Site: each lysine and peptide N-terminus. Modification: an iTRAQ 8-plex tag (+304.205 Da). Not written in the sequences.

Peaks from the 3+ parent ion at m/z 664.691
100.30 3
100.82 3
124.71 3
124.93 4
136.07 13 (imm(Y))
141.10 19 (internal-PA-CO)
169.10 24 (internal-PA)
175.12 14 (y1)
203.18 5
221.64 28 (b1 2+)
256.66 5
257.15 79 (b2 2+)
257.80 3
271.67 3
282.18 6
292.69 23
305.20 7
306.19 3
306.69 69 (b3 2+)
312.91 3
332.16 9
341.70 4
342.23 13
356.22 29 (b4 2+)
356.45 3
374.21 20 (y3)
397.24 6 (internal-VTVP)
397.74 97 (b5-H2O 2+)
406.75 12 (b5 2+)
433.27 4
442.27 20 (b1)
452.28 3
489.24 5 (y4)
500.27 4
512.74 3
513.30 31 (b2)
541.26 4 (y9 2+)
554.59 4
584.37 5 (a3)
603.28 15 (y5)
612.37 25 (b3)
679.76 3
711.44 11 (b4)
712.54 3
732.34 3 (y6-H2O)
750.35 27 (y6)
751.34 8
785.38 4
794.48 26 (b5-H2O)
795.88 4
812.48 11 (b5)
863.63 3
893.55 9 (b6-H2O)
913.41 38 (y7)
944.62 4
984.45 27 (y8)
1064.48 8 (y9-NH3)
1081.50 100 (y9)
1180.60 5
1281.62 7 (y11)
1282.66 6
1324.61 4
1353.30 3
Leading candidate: HAVVTVPAYFNDAQR, 99%
Modified residues: only the fixed ones; Formula: C83[13C]7H138N25[15N]O25; Monoisotopic mass: 1991.0532 Da; Backbone bonds with an ion: 13 of 14; Residues the ladder does not order: A13-Q14

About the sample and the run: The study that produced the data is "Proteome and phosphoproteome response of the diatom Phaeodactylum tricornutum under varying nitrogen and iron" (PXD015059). The material is from Phaeodactylum tricornutum. The sample: material: cells. Enzymatic digestion was performed using trypsin. Data acquired on LTQ Orbitrap Velos.